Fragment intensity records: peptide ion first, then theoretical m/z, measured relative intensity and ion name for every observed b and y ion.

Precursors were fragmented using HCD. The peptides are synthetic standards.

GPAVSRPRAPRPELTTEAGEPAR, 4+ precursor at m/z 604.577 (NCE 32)
1044.532 [5] [y(10)+]
1037.045 [5] [b(20)++]
972.524 [6] [b(19)++]
830.400 [10] [y(8)+]
797.913 [7] [y(15)++]
754.409 [24] [y(21)+++]
747.729 [20] [b(22)+++]
730.729 [5] [y(20)+++]
729.353 [14] [y(7)+]
697.707 [13] [y(19)+++]
691.699 [94] [b(20)+++]
648.685 [18] [b(19)+++]
629.678 [18] [b(18)+++]
616.662 [6] [y(17)+++]
605.999 [40] [b(17)+++]
600.310 [100] [y(6)+]
587.291 [4] [y(11)++]
573.336 [5] [b(11)++]
562.985 [6] [b(16)+++]
529.273 [37] [y(5)+]
495.620 [5] [b(14)+++]
472.251 [5] [y(4)+]
457.925 [21] [b(13)+++]
446.759 [4] [b(9)++]
415.704 [4] [y(8)++]
411.241 [11] [b(8)++]
343.209 [70] [y(3)+]
325.187 [4] [b(4)+]
226.119 [10] [b(3)+]
175.119 [26] [y(1)+]
155.081 [14] [b(2)+]

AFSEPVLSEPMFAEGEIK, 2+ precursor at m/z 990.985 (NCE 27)
1762.857 [2] [y(16)+]
1546.782 [78] [y(14)+]
1449.729 [12] [y(13)+]
1350.661 [52] [y(12)+]
1237.577 [90] [y(11)+]
1150.545 [32] [y(10)+]
1021.502 [100] [y(9)+]
960.467 [6] [b(9)+]
924.450 [4] [y(8)+]
838.416 [14] [y(15)++]
831.425 [6] [b(8)+]
773.895 [77] [y(14)++]
744.393 [11] [b(7)+]
646.341 [10] [y(6)+]
631.309 [8] [b(6)+]
575.304 [6] [y(5)+]
532.240 [2] [b(5)+]
446.261 [11] [y(4)+]
435.187 [9] [b(4)+]
306.145 [15] [b(3)+]
260.197 [5] [y(2)+]
219.113 [21] [b(2)+]
147.113 [4] [y(1)+]

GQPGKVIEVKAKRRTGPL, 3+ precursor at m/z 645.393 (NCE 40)
875.047 [100] [y(16)++]
827.521 [12] [y(7)+]
826.520 [60] [y(15)++]
798.009 [14] [y(14)++]
733.962 [66] [y(13)++]
684.428 [61] [y(12)++]
627.886 [22] [y(11)++]
563.364 [20] [y(10)++]
543.325 [7] [y(5)+]
449.783 [5] [y(8)++]
186.087 [32] [b(2)+]

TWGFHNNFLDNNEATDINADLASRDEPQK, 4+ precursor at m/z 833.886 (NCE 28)
1456.739 [2] [y(13)+]
1346.591 [6] [b(11)+]
1343.655 [13] [y(12)+]
1232.548 [14] [b(10)+]
1229.612 [8] [y(11)+]
1165.049 [3] [y(21)++]
1158.575 [11] [y(10)+]
1117.521 [16] [b(9)+]
1108.507 [12] [y(20)++]
1050.993 [7] [y(19)++]
1043.548 [16] [y(9)+]
1015.803 [3] [y(27)+++]
1004.437 [32] [b(8)+]
993.972 [11] [y(18)++]
947.773 [2] [y(25)+++]
936.950 [31] [y(17)++]
930.464 [14] [y(8)+]
872.429 [100] [y(16)++]
859.427 [11] [y(7)+]
857.369 [15] [b(7)+]
836.910 [87] [y(15)++]
830.861 [1] [b(14)++]
795.342 [13] [b(13)++]
786.387 [43] [y(14)++]
772.395 [4] [y(6)+]
743.326 [6] [b(6)+]
730.821 [10] [b(12)++]
728.873 [37] [y(13)++]
673.799 [7] [b(11)++]
672.331 [37] [y(12)++]
629.283 [8] [b(5)+]
616.778 [7] [b(10)++]
616.294 [4] [y(5)+]
615.310 [6] [y(11)++]
579.791 [4] [y(10)++]
559.264 [3] [b(9)++]
522.278 [10] [y(9)++]
502.722 [8] [b(8)++]
501.267 [17] [y(4)+]
465.736 [1] [y(8)++]
429.188 [6] [b(7)++]
386.701 [1] [y(6)++]
372.224 [48] [y(3)+]
345.156 [5] [b(3)+]
288.134 [29] [b(2)+]
275.171 [4] [y(2)+]
147.113 [10] [y(1)+]

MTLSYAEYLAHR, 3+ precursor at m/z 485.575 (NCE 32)
1222.621 [1] [y(10)+]
1109.537 [54] [y(9)+]
1022.505 [30] [y(8)+]
859.442 [88] [y(7)+]
788.405 [74] [y(6)+]
667.312 [2] [b(6)+]
662.338 [7] [y(11)++]
659.362 [85] [y(5)+]
611.814 [17] [y(10)++]
555.272 [40] [y(9)++]
511.756 [31] [y(8)++]
496.299 [75] [y(4)+]
430.225 [22] [y(7)++]
394.706 [5] [y(6)++]
383.215 [100] [y(3)+]
346.180 [16] [b(3)+]
330.185 [11] [y(5)++]
312.178 [32] [y(2)+]
248.653 [6] [y(4)++]
233.095 [42] [b(2)+]
192.111 [4] [y(3)++]
175.119 [45] [y(1)+]
156.593 [2] [y(2)++]

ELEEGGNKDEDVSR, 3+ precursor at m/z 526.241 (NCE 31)
848.411 [9] [y(7)+]
724.337 [7] [y(13)++]
720.316 [31] [y(6)+]
667.795 [52] [y(12)++]
605.289 [17] [y(5)+]
603.273 [55] [y(11)++]
538.752 [100] [y(10)++]
510.241 [13] [y(9)++]
481.731 [6] [y(8)++]
476.246 [23] [y(4)+]
424.709 [8] [y(7)++]
361.219 [25] [y(3)+]
262.151 [14] [y(2)+]
243.134 [11] [b(2)+]
175.119 [10] [y(1)+]

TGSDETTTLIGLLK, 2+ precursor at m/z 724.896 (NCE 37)
1347.737 [1] [y(13)+]
1290.715 [6] [y(12)+]
1203.683 [15] [y(11)+]
1088.656 [17] [y(10)+]
959.614 [54] [y(9)+]
858.566 [53] [y(8)+]
757.518 [40] [y(7)+]
656.471 [27] [y(6)+]
591.226 [2] [b(6)+]
543.386 [49] [y(5)+]
490.178 [8] [b(5)+]
430.302 [100] [y(4)+]
373.281 [15] [y(3)+]
361.135 [27] [b(4)+]
260.197 [46] [y(2)+]
246.108 [22] [b(3)+]
159.076 [81] [b(2)+]
147.113 [32] [y(1)+]

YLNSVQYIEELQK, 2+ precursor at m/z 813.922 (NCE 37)
1352.673 [1] [b(11)+]
1350.690 [8] [y(11)+]
1236.647 [5] [y(10)+]
1149.615 [7] [y(9)+]
1050.547 [18] [y(8)+]
922.488 [31] [y(7)+]
759.425 [32] [y(6)+]
705.357 [4] [b(6)+]
646.341 [46] [y(5)+]
577.298 [2] [b(5)+]
517.298 [43] [y(4)+]
478.230 [23] [b(4)+]
391.198 [41] [b(3)+]
388.255 [43] [y(3)+]
277.155 [100] [b(2)+]
275.171 [33] [y(2)+]
147.113 [16] [y(1)+]

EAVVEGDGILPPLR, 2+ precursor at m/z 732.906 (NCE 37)
1264.726 [3] [y(12)+]
1165.658 [24] [y(11)+]
1066.589 [42] [y(10)+]
937.547 [44] [y(9)+]
880.525 [8] [y(8)+]
765.498 [52] [y(7)+]
757.336 [1] [b(8)+]
708.477 [5] [y(6)+]
700.315 [1] [b(7)+]
595.393 [30] [y(5)+]
585.288 [1] [b(6)+]
528.266 [1] [b(5)+]
482.309 [100] [y(4)+]
399.224 [5] [b(4)+]
385.256 [8] [y(3)+]
300.155 [37] [b(3)+]
288.203 [1] [y(2)+]
201.087 [73] [b(2)+]
175.119 [15] [y(1)+]

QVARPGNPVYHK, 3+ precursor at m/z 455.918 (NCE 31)
1082.574 [3] [b(10)+]
1067.574 [2] [y(9)+]
911.473 [11] [y(8)+]
814.421 [4] [y(7)+]
757.399 [3] [y(6)+]
723.390 [11] [b(7)+]
643.356 [72] [y(5)+]
619.344 [23] [y(11)++]
610.320 [44] [b(11)++]
609.347 [22] [b(6)+]
569.809 [100] [y(10)++]
546.303 [25] [y(4)+]
541.791 [4] [b(10)++]
534.291 [9] [y(9)++]
447.235 [67] [y(3)+]
379.203 [3] [y(6)++]
322.182 [43] [y(5)++]
284.172 [41] [y(2)+]
228.140 [7] [b(4)++]
147.113 [43] [y(1)+]

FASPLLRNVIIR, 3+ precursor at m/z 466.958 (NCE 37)
883.584 [1] [y(7)+]
770.500 [1] [y(6)+]
626.398 [66] [y(11)++]
614.398 [15] [y(5)+]
590.880 [100] [y(10)++]
547.364 [67] [y(9)++]
500.355 [5] [y(4)+]
498.837 [31] [y(8)++]
442.295 [19] [y(7)++]
401.287 [9] [y(3)+]
385.753 [3] [y(6)++]
306.145 [3] [b(3)+]
288.203 [8] [y(2)+]
219.113 [36] [b(2)+]
175.119 [53] [y(1)+]

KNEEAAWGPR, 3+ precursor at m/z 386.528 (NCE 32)
786.389 [1] [y(7)+]
657.347 [2] [y(6)+]
643.305 [8] [b(6)+]
586.310 [13] [y(5)+]
572.267 [20] [b(5)+]
515.273 [71] [y(4)+]
501.230 [16] [b(4)+]
492.233 [1] [b(9)++]
372.188 [7] [b(3)+]
329.193 [100] [y(3)+]
272.172 [16] [y(2)+]
258.140 [2] [y(4)++]
251.119 [1] [b(4)++]
243.145 [7] [b(2)+]
175.119 [32] [y(1)+]
165.100 [2] [y(3)++]
136.589 [2] [y(2)++]

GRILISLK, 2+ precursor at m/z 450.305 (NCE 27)
753.498 [100] [b(7)+]
686.481 [7] [y(6)+]
640.414 [80] [b(6)+]
573.397 [4] [y(5)+]
553.382 [34] [b(5)+]
460.313 [5] [y(4)+]
440.298 [12] [b(4)+]
347.229 [22] [y(3)+]
320.711 [10] [b(6)++]
260.197 [24] [y(2)+]
214.130 [4] [b(2)+]
147.113 [90] [y(1)+]

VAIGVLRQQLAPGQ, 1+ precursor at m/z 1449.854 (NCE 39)
1303.784 [9] [b(13)+]
1166.664 [4] [y(11)+]
1149.710 [12] [b(11)+]
1078.673 [9] [b(10)+]
1010.574 [6] [y(9)+]
965.589 [13] [b(9)+]
897.490 [7] [y(8)+]
837.531 [18] [b(8)+]
709.472 [43] [b(7)+]
553.371 [15] [b(6)+]
440.287 [55] [b(5)+]
372.188 [15] [y(4)+]
341.218 [100] [b(4)+]
301.151 [43] [y(3)+]
284.197 [11] [b(3)+]
204.098 [12] [y(2)+]
171.113 [21] [b(2)+]
147.076 [10] [y(1)+]